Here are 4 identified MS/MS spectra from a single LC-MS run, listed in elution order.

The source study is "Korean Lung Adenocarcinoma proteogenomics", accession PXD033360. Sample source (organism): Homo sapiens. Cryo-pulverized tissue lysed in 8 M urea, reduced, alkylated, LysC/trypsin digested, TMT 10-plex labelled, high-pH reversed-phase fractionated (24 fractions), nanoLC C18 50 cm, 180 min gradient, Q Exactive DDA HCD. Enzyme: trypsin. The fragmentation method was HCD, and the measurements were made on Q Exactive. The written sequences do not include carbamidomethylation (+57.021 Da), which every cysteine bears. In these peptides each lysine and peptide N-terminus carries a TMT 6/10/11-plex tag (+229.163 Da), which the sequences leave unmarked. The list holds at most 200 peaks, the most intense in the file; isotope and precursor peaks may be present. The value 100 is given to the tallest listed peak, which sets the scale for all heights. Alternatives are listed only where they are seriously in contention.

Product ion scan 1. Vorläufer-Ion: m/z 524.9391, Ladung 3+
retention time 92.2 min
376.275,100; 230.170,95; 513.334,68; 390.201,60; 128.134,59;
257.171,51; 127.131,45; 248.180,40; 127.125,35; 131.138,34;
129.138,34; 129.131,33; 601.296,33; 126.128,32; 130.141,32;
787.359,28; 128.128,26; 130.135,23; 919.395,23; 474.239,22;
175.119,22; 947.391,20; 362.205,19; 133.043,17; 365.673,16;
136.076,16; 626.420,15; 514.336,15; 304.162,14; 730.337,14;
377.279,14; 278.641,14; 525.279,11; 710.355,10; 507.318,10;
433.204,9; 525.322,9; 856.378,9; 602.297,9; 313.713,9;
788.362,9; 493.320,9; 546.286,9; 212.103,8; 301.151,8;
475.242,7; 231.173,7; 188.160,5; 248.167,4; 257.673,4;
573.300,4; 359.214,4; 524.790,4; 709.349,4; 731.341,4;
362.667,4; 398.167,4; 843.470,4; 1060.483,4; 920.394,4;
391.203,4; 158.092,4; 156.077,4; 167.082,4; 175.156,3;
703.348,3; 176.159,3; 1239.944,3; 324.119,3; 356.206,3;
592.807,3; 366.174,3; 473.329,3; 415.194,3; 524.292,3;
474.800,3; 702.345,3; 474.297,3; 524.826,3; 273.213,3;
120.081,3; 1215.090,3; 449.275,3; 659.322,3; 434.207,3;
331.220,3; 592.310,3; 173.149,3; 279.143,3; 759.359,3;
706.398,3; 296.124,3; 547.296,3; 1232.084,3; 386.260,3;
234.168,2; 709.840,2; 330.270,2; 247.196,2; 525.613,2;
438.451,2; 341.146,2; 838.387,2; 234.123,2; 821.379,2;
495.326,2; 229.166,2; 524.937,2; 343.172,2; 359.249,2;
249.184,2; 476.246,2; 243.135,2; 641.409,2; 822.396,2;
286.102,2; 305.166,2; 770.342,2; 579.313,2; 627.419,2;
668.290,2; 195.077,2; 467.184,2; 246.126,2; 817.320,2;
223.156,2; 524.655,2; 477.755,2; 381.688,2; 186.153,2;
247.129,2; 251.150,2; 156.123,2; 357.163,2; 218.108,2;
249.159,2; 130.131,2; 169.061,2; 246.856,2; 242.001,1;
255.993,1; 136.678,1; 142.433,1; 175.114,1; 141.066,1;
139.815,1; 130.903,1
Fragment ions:
376.275	y1 +K
513.334	y2 +H
257.171	y2++
626.420	y3 +L
313.713	y3++
843.470	y5 +GC
592.310	y8++ +PNE
390.201	b1 +C
601.296	b3 +PN
730.337	b4 +E
787.359	b5 +G
947.391	b6 +C
1060.483	b7 +L
359.249	y1-NH3
495.326	y2-H2O
477.755	y6-H2O++
362.205	a1
573.300	a3
702.345	a4
919.395	a6
524.937	parent+++
212.103	int. PN
223.156	int. LH-CO
251.150	int. LH
341.146	int. PNE
398.167	int. PNEG
133.043	imm(C(cam))
230.170	whole tag
126.128	reporter
127.125	reporter
127.131	reporter
128.128	reporter
128.134	reporter
129.131	reporter
129.138	reporter
130.131	reporter
130.135	reporter
130.141	reporter
131.138	reporter
231.173	whole tag iso1
257.673	y2++ iso1
377.279	y1 iso1
391.203	b1 iso1
514.336	y2 iso1
592.807	y8++ iso1
602.297	b3 iso1
627.419	y3 iso1
731.341	b4 iso1
788.362	b5 iso1
920.394	a6 iso1
Assignment: CPNEGCLHK (confident, 99%)
Bonds covered: 7 of 8

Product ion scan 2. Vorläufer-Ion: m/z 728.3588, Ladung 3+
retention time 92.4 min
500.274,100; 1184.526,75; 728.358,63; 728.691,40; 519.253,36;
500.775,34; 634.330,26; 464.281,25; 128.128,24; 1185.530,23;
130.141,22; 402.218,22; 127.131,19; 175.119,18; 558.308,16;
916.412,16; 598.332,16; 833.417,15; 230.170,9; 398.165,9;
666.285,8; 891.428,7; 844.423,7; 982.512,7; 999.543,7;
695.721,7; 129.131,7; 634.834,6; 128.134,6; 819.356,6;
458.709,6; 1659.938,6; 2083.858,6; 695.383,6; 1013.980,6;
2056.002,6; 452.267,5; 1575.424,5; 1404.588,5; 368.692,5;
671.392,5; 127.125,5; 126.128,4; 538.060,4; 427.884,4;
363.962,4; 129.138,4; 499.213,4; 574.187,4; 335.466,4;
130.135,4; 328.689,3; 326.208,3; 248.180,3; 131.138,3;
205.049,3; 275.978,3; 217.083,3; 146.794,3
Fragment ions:
175.119	y1 +R
519.253	y4 +SQE
819.356	y7 +GQD
916.412	y8 +P
458.709	y8++
1184.526	y11 +PGN
891.428	y17++
402.218	b2 +GD
558.308	b4 +VG
671.392	b5 +I
999.543	b8 +RGD
500.274	b8++
634.330	b11++ +PGN
982.512	b8-NH3
728.358	parent+++
398.165	int. PGQD
230.170	whole tag
126.128	reporter
127.125	reporter
127.131	reporter
128.128	reporter
128.134	reporter
129.131	reporter
129.138	reporter
130.135	reporter
130.141	reporter
131.138	reporter
500.775	b8++ iso1
634.834	b11++ iso1
728.691	parent+++ iso1
1185.530	y11 iso1
Assignment: GDVGIRGDPGNPGQDSQER (probable, 90%)
Bonds covered: 8 of 18

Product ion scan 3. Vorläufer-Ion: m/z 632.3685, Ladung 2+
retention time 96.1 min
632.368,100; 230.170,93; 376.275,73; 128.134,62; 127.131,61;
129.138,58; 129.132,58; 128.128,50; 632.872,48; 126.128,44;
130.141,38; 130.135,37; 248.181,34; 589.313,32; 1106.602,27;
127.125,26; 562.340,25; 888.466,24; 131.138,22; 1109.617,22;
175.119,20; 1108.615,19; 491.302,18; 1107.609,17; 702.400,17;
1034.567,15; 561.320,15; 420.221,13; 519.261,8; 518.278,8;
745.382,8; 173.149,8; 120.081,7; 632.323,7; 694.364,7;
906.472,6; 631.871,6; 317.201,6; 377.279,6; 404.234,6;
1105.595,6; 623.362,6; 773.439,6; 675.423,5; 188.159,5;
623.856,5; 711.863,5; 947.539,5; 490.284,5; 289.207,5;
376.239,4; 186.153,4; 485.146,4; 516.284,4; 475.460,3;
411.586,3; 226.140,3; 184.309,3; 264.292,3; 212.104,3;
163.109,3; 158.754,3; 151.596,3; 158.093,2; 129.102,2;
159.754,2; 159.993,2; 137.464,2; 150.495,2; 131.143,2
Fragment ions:
376.275	y1 +K
491.302	y2 +D
562.340	y3 +A
675.423	y4 +I
947.539	y7 +SNA
317.201	b1 +S
404.234	b2 +S
518.278	b3 +N
589.313	b4 +A
702.400	b5 +I
773.439	b6 +A
888.466	b7 +D
289.207	a1
376.239	a2
490.284	a3
561.320	a4
623.362	parent-H2O++
632.368	parent++
230.170	whole tag
126.128	reporter
127.125	reporter
127.131	reporter
128.128	reporter
128.134	reporter
129.132	reporter
129.138	reporter
130.135	reporter
130.141	reporter
131.138	reporter
131.143	reporter
377.279	y1 iso1
632.872	parent++ iso1
Assignment: SSNAIADK (confident, 99%)
Bonds covered: 7 of 7

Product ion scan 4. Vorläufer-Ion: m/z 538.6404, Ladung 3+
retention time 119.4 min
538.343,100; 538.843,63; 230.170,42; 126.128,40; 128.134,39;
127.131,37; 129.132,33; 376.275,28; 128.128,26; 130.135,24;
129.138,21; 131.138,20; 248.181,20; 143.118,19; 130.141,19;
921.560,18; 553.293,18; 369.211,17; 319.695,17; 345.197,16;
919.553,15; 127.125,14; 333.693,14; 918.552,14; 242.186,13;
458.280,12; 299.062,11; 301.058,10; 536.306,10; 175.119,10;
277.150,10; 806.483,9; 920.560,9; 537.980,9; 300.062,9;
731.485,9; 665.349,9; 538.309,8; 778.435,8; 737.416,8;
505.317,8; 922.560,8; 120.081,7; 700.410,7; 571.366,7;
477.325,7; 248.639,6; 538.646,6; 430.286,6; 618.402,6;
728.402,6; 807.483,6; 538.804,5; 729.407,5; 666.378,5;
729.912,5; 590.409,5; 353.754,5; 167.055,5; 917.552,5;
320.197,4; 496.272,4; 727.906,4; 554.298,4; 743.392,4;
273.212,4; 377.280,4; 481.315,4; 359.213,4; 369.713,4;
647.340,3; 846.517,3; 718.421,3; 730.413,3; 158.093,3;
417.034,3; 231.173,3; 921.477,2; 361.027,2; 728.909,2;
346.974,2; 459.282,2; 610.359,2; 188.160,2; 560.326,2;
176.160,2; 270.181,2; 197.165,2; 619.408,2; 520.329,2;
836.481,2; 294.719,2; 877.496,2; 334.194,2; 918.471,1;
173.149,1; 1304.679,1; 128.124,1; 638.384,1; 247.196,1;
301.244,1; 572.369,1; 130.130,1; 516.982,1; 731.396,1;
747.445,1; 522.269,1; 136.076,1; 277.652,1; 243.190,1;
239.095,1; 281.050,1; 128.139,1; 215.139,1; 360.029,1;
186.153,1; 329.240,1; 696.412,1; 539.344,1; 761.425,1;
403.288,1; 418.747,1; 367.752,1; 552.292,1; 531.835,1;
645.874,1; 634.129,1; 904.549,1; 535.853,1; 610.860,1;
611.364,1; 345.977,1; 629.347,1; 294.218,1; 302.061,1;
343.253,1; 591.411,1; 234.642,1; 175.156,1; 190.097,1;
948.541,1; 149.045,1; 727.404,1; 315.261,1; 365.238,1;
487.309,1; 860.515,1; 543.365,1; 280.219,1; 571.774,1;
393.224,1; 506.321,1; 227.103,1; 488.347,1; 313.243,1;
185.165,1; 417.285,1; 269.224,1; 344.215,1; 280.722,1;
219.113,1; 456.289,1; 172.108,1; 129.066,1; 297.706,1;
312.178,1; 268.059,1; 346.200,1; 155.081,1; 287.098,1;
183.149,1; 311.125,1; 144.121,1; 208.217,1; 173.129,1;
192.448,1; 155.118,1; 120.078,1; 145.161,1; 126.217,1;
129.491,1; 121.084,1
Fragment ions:
376.275	y1 +K
536.306	y2 +C
665.349	y3 +E
778.435	y4 +L
877.496	y5 +V
948.541	y6 +A
359.213	b1 +E
496.272	b2 +H
248.639	b2++
553.293	b3 +G
277.150	b3++
666.378	b4 +I
333.693	b4++
737.416	b5 +A
369.211	b5++
836.481	b6 +V
418.747	b6++
647.340	y3-H2O
638.384	a4
230.170	whole tag
126.128	reporter
127.125	reporter
127.131	reporter
128.124	reporter
128.128	reporter
128.134	reporter
128.139	reporter
129.132	reporter
129.138	reporter
130.130	reporter
130.135	reporter
130.141	reporter
131.138	reporter
231.173	whole tag iso1
277.652	b3++ iso1
334.194	b4++ iso1
369.713	b5++ iso1
377.280	y1 iso1
554.298	b3 iso1
Assignment: EHGIAVLECK (confident, 99%)
Bonds covered: 9 of 9